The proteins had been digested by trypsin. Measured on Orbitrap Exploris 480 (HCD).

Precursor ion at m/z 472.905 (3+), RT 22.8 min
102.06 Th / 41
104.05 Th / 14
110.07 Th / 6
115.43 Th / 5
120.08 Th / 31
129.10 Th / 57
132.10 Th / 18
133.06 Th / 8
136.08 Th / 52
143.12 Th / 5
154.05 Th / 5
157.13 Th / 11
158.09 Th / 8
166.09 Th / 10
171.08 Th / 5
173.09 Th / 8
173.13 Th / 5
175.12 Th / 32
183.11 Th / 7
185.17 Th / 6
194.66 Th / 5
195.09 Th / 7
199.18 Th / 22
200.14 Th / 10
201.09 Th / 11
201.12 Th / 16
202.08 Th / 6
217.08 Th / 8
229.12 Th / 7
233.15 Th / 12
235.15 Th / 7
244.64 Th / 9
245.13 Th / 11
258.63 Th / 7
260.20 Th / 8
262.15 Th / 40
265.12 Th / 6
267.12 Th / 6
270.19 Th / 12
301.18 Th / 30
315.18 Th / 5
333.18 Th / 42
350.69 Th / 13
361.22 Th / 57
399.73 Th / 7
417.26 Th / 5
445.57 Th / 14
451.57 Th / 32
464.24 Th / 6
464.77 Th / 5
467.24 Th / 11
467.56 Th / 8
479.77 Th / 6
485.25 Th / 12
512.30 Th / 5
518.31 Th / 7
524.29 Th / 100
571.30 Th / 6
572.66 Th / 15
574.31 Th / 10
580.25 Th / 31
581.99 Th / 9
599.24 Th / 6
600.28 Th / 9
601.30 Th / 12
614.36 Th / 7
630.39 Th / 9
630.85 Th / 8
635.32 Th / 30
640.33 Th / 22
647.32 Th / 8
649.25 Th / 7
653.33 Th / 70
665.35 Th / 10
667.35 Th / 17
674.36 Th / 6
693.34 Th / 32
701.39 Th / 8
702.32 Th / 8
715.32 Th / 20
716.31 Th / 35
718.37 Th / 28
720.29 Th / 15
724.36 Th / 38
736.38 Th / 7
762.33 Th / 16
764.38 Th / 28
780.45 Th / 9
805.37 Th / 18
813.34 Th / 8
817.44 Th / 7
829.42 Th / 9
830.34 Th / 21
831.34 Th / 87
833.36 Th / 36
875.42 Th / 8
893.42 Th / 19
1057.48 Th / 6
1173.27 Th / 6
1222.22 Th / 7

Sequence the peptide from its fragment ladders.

Precursor record: m/z 472.905 | charge 3+ | neutral mass 1415.693 Da.

We read the y series from the C-terminus, starting from water plus a proton (19.018):
y1 175.12: +156.10 = R
y2 262.15: +87.03 = S
y3 361.22: +99.07 = V
y4 524.29: +163.07 = Y
y5 653.33: +129.04 = E
y6 724.36: +71.03 = A
From the final y ion to the whole peptide (MH+): 692.34 = an unread stretch

From the N-terminus, the b series, with one proton (1.007) as its origin:
b? 580.25: +579.24 = an unread stretch
b? 693.34: +113.09 = L/I
b? 764.38: +71.04 = A
b? 893.42: +129.04 = E

Sequence with mass gaps: [gap 579.24]LAEYVSR. L = Leu or Ile.

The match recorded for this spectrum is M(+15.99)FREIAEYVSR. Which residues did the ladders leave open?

M(+15.99)FRE accounts for the 579.24 gap (calc. 579.248).
The whole peptide comes to 1415.687 Da, against 1415.693 measured.

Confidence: 0.99
Annotated peaks:
mz,ion
102.06,imm E
104.05,imm M
120.08,imm F
136.08,imm Y
158.09,y1-NH3
175.12,y1
245.13,y2-NH3
262.15,y2
267.12,a2
361.22,y3
451.57,precursor-CH4SO^3
467.24,precursor-NH3^3
524.29,y4
580.25,b4
635.32,y10^2
653.33,y5
693.34,b5
724.36,y6
736.38,a6
764.38,b6
829.42,b7-CH4SO
875.42,b7-H2O
893.42,b7